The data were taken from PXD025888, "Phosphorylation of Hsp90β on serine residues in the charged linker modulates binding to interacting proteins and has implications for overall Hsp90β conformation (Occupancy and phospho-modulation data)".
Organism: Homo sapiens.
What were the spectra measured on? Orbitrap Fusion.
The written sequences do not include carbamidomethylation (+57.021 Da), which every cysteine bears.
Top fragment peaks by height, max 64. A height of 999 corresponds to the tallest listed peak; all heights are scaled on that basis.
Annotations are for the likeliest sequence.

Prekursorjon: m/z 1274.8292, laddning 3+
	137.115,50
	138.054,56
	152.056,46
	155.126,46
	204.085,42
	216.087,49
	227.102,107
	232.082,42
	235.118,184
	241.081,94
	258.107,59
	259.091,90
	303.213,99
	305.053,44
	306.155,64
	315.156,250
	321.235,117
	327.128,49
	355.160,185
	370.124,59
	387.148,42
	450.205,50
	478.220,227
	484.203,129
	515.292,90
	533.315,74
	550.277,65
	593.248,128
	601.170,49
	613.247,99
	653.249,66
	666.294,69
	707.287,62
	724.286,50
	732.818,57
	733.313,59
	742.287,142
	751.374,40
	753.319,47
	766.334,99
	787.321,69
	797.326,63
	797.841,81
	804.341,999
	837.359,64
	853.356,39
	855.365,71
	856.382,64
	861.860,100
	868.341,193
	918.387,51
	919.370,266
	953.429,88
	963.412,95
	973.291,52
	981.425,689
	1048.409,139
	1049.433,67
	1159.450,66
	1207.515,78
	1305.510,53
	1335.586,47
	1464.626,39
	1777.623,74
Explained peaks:
  155.126 y1
  315.156 y2
  478.220 y3
  593.248 y4
  707.287 y5
  804.341 y6
  919.370 y7
  1048.409 y8
  1305.510 y10
  653.249 y10^2+
  450.205 b5
  666.294 b7
  753.319 b8
  868.341 b9
  981.425 b10
  1207.515 b12
  1335.586 b13
  1464.626 b14
  732.818 b14^2+
  797.326 b15^2+
  861.860 b16^2+
  918.387 b17^2+
  137.115 y1-H2O
  787.321 y6-NH3
  1159.450 y9-NH3
  963.412 b10-H2O
  724.286 b14-NH3^2+
  853.356 b16-NH3^2+
  953.429 a10
  227.102 internal-PE
  235.118 internal-PH
  241.081 internal-EE-H2O
  258.107 internal-EQ
  259.091 internal-EE
  306.155 internal-APH
  327.128 internal-DPN
  355.160 internal-PEQ
  387.148 internal-EQE
  484.203 internal-PEQE
  613.247 internal-PEQEE
  742.287 internal-PEQEEE
  733.313 b14^2+ iso1
  797.841 b15^2+ iso1
Top hit: GSAPHSESDLPEQEEEILGS(+79.97)DDDEQEDPNDYCK(+8.01) (99%)
Precursor mass error: -3.1 ppm
Protein: SRSF protein kinase 1 (SRPK1, Q96SB4)
Protein's organism: Homo sapiens
Precursor neutral mass: 3821.466 Da
Order not fixed by the main ion series: G1-H5, S6-E7, P11-E12, L18-D23, E24-Q25